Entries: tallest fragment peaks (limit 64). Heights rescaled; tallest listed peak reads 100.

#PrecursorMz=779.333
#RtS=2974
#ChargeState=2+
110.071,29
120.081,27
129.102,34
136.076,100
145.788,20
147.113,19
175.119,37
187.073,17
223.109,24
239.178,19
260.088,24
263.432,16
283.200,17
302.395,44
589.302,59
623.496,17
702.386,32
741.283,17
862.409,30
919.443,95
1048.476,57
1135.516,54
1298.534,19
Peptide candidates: {"GDSYSEGC[Carbamidomethyl]LGQTGAR": "99%"}
PTMs: carbamidomethylation on C8; Chemical formula: C61H96N20O26S; Calculated monoisotopic mass: 1556.6525 Da; Intensity explained: 61%; Bonds covered: 8 of 14; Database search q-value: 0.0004; Protein: Transmembrane protein 50A (TMEM50A, O95807); Measured neutral mass: 1556.651 Da
Peak identities: 136.076 = immonium Y; 175.119 = y1; 260.088 = b3; 589.302 = y6; 702.386 = y7; 862.409 = y8; 919.443 = y9; 1048.476 = y10; 1135.516 = y11

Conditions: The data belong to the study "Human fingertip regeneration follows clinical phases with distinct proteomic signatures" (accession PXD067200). The sample was taken from Homo sapiens. Conditions of this sample: material: wound fluid; clinical group: fingertip amputation wound; treatment: silicone finger cap. Enzyme: trypsin. Analysis was carried out on Q Exactive HF.